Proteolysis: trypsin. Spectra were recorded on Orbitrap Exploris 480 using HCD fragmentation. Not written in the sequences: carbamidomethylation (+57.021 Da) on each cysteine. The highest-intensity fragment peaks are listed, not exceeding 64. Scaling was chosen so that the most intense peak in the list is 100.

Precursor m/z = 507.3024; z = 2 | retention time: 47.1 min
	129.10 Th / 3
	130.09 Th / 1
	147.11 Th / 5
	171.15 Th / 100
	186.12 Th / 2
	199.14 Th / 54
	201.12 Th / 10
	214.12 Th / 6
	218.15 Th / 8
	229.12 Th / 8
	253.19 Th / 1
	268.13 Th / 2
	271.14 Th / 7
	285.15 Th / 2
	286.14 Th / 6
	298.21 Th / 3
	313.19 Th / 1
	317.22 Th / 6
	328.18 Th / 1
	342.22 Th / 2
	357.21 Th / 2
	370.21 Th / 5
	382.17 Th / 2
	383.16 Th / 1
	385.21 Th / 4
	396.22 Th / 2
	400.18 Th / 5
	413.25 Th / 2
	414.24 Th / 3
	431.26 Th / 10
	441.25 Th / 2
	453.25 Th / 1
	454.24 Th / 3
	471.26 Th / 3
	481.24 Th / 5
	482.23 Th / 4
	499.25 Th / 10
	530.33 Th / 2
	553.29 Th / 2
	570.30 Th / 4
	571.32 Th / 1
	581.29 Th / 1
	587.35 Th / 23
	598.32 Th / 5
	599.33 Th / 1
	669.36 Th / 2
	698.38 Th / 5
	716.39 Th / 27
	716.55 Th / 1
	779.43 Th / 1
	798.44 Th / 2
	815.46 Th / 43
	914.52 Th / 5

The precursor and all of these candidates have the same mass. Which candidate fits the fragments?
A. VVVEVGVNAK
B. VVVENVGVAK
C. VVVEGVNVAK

C fits best. Ion matches (b and y): 9 for A, 9 for B and 11 for C.

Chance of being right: 0.99
Annotated peaks:
mz,ion
129.10,y1-H2O
130.09,y1-NH3
147.11,y1
171.15,a2
186.12,int. VN-CO
199.14,b2
201.12,y2-NH3
214.12,int. VN
218.15,y2
229.12,int. VE
268.13,int. VEG-H2O
271.14,int. GVN
285.15,int. NVA
286.14,int. VEG
298.21,b3
313.19,int. VNV
317.22,y3
328.18,int. VVE
370.21,int. GVNV
385.21,int. VVEG
400.18,int. EGVN
413.25,y4-H2O
414.24,y4-NH3
431.26,y4
530.33,y5
587.35,y6
698.38,y7-H2O
716.39,y7
779.43,b8-NH3
798.44,y8-NH3
815.46,y8
914.52,y9